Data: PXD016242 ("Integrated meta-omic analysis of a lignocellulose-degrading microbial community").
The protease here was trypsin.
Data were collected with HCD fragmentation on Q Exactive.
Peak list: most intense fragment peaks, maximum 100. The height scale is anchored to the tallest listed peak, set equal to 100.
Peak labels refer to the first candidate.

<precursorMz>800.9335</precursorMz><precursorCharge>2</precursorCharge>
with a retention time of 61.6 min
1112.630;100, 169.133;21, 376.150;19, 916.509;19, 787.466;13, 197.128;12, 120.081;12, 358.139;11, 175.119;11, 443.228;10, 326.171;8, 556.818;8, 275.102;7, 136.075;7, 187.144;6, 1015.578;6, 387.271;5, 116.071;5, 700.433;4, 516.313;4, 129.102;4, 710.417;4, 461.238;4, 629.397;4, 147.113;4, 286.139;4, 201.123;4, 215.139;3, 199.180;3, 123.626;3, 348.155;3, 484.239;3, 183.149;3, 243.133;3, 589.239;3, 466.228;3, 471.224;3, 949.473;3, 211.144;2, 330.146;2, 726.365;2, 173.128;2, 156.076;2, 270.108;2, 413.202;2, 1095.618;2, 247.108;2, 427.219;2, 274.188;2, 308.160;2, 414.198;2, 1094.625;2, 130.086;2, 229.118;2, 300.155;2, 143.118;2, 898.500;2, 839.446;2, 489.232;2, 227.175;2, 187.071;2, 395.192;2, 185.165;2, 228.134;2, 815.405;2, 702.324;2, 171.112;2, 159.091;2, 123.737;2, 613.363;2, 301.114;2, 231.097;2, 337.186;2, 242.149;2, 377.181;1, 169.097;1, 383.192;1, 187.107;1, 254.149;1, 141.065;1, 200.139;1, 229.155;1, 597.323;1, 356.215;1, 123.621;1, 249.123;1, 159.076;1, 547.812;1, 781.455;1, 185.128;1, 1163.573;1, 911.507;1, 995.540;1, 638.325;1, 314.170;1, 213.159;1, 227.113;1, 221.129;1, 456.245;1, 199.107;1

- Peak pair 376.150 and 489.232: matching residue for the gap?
  Observed 113.082, residue mass 113.084, matched to leucine or isoleucine (L/I).

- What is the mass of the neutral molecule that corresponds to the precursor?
  Multiplying (m/z − 1.00728) by 2 gives a neutral mass of 1599.852 Da.

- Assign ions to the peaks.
  175.119 y1, 274.188 y2, 387.271 y3, 516.313 y4, 629.397 y5, 700.433 y6, 787.466 y7, 916.509 y8, 1015.578 y9, 1112.630 y10, 556.818 y10^2, 613.363 y11^2, 275.102 b2, 376.150 b3, 489.232 b4, 898.500 y8-H2O, 1094.625 y10-H2O, 547.812 y10-H2O^2, 358.139 b3-H2O, 471.224 b4-H2O, 247.108 a2, 348.155 a3, 461.238 a4, 141.065 int(SA-H2O), 159.076 int(SA), 169.133 int(PV-CO), 183.149 int(IP-CO), 185.128 int(AI), 185.165 int(LV-CO), 187.144 int(TI-CO), 197.128 int(PV), 201.123 int(VE-CO), 211.144 int(IP), 213.159 int(LV), 215.139 int(TI), 229.118 int(VE), 243.133 int(IE), 308.160 int(PVE-H2O), 314.170 int(AIE), 326.171 int(PVE), 356.215 int(IEL), 413.202 int(PVES), 484.239 int(PVESA), 597.323 int(PVESAI), 136.075 Imm-Y

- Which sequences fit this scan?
  (pyro)-QYTIPVESAIELVR
ID confidence: secure
Other contenders: none close